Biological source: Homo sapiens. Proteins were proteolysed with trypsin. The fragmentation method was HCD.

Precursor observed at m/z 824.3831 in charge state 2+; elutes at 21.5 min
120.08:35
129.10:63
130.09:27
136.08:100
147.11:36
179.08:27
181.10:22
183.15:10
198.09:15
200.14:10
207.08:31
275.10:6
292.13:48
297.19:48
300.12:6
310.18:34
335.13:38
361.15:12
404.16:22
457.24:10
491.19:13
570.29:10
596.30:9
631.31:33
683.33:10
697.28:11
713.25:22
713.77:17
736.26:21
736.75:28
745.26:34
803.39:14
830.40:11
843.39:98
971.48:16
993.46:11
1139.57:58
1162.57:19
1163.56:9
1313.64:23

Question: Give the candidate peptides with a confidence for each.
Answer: [Carbamyl]-YQSSPAKPDSSFYK (confidence 0.99)

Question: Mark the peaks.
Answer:
147.11  y1
310.18  y2
457.24  y3
631.31  y5
843.39  y7
971.48  y8
1139.57  y10
570.29  y10^2
1313.64  y12
207.08  b1
335.13  b2
129.10  y1-H2O
130.09  y1-NH3
404.16  b3-H2O
491.19  b4-H2O
179.08  a1
200.14  internal AK
297.19  internal PAK
300.12  internal PDS
596.30  internal PAKPDS
697.28  internal PDSSFY
120.08  imm(F)
136.08  imm(Y)

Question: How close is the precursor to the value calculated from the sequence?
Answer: The theoretical value, m/z 824.3861, yields a relative error of -3.6 ppm.

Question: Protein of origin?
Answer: Band 3 anion transport protein (SLC4A1, P02730), residues 347 to 360.

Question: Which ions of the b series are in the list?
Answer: b1 and b2.

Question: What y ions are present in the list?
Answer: y1, y2, y3, y5, y7, y8, y10 and y12.